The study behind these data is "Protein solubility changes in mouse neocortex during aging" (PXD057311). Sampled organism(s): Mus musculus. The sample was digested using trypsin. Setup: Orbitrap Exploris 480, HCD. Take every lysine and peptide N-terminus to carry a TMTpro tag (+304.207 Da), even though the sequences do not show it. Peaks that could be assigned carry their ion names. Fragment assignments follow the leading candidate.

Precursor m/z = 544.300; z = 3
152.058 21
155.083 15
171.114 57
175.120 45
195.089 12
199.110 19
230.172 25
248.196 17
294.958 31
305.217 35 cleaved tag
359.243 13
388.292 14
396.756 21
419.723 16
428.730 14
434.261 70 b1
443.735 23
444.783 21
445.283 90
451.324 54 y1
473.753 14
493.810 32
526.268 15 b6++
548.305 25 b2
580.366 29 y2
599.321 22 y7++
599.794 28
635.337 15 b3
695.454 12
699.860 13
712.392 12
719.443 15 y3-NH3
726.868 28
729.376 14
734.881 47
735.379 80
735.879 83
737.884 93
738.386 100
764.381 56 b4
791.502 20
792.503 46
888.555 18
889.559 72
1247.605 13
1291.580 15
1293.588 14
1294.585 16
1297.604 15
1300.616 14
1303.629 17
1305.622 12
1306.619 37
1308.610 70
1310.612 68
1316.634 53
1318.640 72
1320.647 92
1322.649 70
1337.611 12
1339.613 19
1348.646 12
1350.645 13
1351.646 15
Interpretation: ENSEMREK (prob. 90%)
Modifications: only the fixed ones; Formula: C55[13C]14H117N15[15N]4O23S; Explained intensity: 16%; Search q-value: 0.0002; Species: Mus musculus; Precursor neutral mass: 1629.878 Da